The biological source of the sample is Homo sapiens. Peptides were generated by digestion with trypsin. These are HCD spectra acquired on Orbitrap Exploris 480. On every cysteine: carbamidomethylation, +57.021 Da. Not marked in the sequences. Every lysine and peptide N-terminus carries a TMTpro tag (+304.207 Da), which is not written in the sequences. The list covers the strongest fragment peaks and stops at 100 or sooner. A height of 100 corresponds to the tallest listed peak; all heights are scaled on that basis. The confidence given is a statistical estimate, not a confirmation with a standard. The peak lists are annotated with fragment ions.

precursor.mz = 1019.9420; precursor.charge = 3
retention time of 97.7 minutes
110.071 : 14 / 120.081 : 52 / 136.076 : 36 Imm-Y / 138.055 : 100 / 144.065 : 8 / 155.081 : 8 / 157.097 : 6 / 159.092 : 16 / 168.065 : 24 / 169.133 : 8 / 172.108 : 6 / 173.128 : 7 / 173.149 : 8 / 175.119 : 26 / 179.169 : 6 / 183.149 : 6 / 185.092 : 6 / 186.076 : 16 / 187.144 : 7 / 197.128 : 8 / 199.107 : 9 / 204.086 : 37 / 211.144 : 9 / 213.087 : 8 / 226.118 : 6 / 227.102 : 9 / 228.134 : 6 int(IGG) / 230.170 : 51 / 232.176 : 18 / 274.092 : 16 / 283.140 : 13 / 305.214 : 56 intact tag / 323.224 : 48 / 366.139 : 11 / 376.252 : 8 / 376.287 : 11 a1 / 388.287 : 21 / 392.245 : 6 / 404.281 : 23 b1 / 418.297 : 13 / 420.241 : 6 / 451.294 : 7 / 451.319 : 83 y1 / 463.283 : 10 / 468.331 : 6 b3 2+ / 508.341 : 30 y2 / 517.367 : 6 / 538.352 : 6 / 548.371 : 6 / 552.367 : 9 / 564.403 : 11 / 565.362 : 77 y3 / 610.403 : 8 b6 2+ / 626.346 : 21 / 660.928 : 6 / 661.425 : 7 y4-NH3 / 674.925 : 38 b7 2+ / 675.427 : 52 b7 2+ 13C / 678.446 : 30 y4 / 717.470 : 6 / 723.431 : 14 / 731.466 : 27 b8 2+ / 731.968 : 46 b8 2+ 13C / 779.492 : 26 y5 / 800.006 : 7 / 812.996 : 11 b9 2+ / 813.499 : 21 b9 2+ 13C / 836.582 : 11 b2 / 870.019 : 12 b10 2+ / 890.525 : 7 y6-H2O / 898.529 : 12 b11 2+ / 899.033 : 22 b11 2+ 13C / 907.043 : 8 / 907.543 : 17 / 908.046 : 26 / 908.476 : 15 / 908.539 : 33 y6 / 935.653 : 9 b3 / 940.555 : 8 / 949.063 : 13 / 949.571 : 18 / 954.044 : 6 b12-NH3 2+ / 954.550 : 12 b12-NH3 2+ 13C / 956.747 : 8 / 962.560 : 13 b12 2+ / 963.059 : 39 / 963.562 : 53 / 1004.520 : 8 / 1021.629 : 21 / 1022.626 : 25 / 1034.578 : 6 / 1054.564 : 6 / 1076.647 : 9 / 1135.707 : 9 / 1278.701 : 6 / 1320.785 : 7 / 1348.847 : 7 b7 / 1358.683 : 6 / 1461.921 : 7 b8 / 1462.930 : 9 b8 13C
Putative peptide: VKVGLNELYNGQILETIGGK - very high, 99%
Mods: only the fixed ones | Formula: C120[13C]21H236N28[15N]6O39 | Monoisotopic mass: 3056.8056 Da | Intensity explained: 42% | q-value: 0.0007 | Protein match: Periostin (POSTN, Q15063) | Residues: 436-455 | Order not shown by the fragments: G4-N6